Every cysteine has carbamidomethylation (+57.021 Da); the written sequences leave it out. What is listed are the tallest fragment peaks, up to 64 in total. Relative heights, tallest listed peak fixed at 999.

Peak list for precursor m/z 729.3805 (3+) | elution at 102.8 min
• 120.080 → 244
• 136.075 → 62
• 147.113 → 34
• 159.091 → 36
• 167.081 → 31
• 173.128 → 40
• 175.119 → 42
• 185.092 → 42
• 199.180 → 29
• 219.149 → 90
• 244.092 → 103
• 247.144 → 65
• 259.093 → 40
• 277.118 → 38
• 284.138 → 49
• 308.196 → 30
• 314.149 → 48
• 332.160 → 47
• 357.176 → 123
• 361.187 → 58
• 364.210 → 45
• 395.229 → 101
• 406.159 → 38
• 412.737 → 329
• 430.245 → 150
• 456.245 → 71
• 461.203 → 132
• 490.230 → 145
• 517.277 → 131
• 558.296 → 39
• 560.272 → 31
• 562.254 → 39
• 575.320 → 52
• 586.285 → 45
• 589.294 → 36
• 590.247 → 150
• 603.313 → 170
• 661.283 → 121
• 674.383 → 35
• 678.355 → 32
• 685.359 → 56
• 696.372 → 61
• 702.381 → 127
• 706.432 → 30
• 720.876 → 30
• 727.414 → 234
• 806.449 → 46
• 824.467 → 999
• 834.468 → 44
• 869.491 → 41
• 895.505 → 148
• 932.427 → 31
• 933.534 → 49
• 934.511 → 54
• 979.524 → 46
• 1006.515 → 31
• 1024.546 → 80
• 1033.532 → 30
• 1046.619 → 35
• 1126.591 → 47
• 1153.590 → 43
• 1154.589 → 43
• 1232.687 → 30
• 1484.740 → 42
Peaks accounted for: 147.11 -> y1, 430.25 -> y3, 517.28 -> y4, 727.41 -> y6, 364.21 -> y6²⁺, 824.47 -> y7, 412.74 -> y7²⁺, 895.51 -> y8, 1024.55 -> y9, 1153.59 -> y10, 1484.74 -> y13, 247.14 -> b2, 361.19 -> b3, 490.23 -> b4, 603.31 -> b5, 702.38 -> b6, 1033.53 -> b9, 806.45 -> y7-H2O, 586.29 -> b5-NH3, 685.36 -> b6-NH3, 219.15 -> a2, 575.32 -> a5, 674.38 -> a6, 167.08 -> int. PS-H2O, 185.09 -> int. PS, 244.09 -> int. NE, 259.09 -> int. EE, 277.12 -> int. FE, 284.14 -> int. PW, 308.20 -> int. PPI, 314.15 -> int. PSF-H2O, 332.16 -> int. PSF, 357.18 -> int. NEI, 395.23 -> int. PPIS, 406.16 -> int. FEE, 456.25 -> int. VNEI, 461.20 -> int. PSFE, 590.25 -> int. PSFEE, 661.28 -> int. PSFEEA, 120.08 -> Imm-F, 159.09 -> Imm-W, 1154.59 -> y10 13C
Match: FVNEIVPSFEEAPPISPWK, 99%
Modifications: none
Theoretical neutral mass: 2185.1096 Da
Source protein: Transcription elongation factor SPT6 (SPT6, S8ESH5)
Species: Toxoplasma gondii
Observed mass: 2185.120 Da
Stretches of unproven order: F1-V2, P7-F9, P14-I15, P17-W18

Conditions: Sample from Toxoplasma gondii ME49. The sample: strain: ME49; extract: in-gel tryptic digest. Protease for the digest: trypsin. Acquired on Orbitrap Eclipse.